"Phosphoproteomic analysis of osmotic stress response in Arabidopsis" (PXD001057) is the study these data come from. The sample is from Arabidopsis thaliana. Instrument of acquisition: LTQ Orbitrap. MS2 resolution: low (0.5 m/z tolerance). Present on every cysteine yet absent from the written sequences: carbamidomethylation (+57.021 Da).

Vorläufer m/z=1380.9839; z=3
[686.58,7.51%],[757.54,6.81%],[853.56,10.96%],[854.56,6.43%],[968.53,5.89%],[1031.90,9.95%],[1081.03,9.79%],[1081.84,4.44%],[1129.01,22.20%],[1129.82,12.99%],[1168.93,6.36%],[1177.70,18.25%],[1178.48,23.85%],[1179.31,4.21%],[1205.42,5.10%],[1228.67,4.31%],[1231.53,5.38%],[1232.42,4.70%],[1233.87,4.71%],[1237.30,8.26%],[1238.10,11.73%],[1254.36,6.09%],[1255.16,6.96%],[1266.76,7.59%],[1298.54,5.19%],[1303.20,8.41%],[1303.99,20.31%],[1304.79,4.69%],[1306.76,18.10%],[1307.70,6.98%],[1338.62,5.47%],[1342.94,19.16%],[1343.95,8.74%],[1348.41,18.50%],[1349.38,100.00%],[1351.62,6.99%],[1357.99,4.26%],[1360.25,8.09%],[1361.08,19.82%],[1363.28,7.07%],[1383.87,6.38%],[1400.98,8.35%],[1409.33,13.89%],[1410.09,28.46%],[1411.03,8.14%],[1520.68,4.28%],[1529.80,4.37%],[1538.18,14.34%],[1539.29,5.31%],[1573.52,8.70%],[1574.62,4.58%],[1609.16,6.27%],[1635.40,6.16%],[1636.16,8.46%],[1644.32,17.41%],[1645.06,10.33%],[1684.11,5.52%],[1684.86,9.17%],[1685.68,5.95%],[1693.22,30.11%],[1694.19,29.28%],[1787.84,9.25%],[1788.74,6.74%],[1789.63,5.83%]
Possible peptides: none found
Measured neutral mass: 4139.930 Da